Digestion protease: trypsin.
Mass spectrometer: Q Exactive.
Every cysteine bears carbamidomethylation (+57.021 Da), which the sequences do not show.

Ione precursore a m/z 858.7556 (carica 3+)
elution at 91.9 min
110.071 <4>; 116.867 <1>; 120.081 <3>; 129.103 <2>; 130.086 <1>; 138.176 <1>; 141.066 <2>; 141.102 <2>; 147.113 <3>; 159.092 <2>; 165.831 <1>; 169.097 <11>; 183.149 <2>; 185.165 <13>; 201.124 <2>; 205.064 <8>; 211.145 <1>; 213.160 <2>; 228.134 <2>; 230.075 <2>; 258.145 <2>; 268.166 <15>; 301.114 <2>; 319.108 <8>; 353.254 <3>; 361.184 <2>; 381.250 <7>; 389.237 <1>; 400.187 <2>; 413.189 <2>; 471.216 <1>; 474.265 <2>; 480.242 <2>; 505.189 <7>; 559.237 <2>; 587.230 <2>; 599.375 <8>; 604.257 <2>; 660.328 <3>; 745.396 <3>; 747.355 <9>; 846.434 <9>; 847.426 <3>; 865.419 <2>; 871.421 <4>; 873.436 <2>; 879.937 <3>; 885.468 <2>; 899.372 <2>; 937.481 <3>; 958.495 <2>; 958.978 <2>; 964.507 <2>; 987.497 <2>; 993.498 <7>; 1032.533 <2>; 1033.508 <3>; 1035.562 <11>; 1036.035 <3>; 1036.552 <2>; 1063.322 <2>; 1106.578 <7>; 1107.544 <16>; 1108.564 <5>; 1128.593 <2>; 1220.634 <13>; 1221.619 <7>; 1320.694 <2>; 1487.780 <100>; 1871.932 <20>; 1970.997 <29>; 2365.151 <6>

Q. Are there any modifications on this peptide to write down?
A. The answer is yes: oxidation on M1.

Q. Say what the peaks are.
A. 110.071: immonium H, 120.081: immonium F, 129.103: y1-H2O, 130.086: y1-NH3, 141.066: b2-CH4SO, 147.113: y1, 159.092: immonium W, 205.064: b2, 258.145: y2-H2O, 319.108: b3, 389.237: y3, 505.189: b4, 587.230: b5-NH3, 599.375: y5, 604.257: b5, 871.421: y15-NH3++, 879.937: y15++, 964.507: y8, 1035.562: y9, 1106.578: y10, 1128.593: y19++, 1871.932: y16, 1970.997: y17

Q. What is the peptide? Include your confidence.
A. M[Oxidation]GNWVVLQNCHLAASFMPLLEK [very likely]

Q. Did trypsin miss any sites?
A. None present.

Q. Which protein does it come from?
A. Dynein axonemal heavy chain 7 (Dhc36C, A0A6H2EJG3), residues 3468 to 3489.

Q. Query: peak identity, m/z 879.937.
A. The peak at m/z 879.937 belongs to y15++, i.e. the last 15 residues (QNCHLAASFMPLLEK), charge 2+.

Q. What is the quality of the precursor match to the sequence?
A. With a calculated m/z of 858.7604, the error comes to -5.6 ppm.